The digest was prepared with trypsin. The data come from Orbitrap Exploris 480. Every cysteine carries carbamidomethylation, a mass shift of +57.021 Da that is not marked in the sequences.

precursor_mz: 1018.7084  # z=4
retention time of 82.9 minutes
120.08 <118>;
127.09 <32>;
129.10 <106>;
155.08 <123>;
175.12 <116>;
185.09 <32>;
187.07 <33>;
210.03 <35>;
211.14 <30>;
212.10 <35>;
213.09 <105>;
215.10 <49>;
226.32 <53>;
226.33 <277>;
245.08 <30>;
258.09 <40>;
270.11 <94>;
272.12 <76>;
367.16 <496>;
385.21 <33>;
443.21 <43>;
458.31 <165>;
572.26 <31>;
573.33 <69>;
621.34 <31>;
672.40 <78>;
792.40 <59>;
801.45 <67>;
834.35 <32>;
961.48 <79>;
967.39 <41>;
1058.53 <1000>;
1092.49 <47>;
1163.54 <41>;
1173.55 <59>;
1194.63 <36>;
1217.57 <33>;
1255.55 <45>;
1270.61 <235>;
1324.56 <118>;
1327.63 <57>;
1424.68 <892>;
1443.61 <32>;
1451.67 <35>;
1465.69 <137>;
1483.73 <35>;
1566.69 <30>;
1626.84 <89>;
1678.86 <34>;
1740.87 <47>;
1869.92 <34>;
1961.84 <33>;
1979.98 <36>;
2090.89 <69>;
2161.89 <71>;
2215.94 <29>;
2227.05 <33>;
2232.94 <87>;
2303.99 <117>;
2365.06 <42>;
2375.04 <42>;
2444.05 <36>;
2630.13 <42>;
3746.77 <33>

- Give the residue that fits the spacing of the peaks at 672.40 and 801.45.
  The interval measures 129.05 and matches glutamate (E), residue mass 129.04.

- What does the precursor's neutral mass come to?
  4070.804 Da; that is (m/z − 1.00728) times 4.

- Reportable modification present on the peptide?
  Negative.

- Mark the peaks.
  y1 +R (175.12), y4 +GLL (458.31), y5 +D (573.33), y6 +V (672.40), y7 +E (801.45), y8 +C (961.48), y9 +P (1058.53), y10 +D (1173.55), y11 +P (1270.61), y12 +G (1327.63), y13 +P (1424.68), b2 +VD (215.10), b4 +ID (443.21), b5 +E (572.26), b7 +FD (834.35), b12 (1451.67), b13 +D (1566.69), b16 +EHE (1961.84), b17 +E (2090.89), b19 +AA (2232.94), b20 +A (2303.99), b21 +A (2375.04), b24²⁺ +SGE (1324.56), b19-NH3 (2215.94), b22-H2O (2444.05), b24-H2O (2630.13), internal PG-CO (127.09), internal PG (155.08), internal PD-CO (185.09), internal GE (187.07), internal PD (213.09), internal DE (245.08), internal PC (258.09), internal GPD (270.11), internal EAA (272.12), internal PGPD (367.16), internal VDGL (385.21), Imm-F (120.08)

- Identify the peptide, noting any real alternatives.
  VDIDEFDENKFVDEHEEAAAASGEPGPDPCEVDGLLR
Probability correct: 0.99

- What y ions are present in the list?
  y1, y4, y5, y6, y7, y8, y9, y10, y11, y12 and y13.

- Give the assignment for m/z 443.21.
  Identity of m/z 443.21: b4 - the first 4 residues (VDID), charge 1+.

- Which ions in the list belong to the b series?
  b2, b4, b5, b7, b12, b13, b16, b17, b19, b20, b21 and b24.

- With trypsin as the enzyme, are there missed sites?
  1: after K10.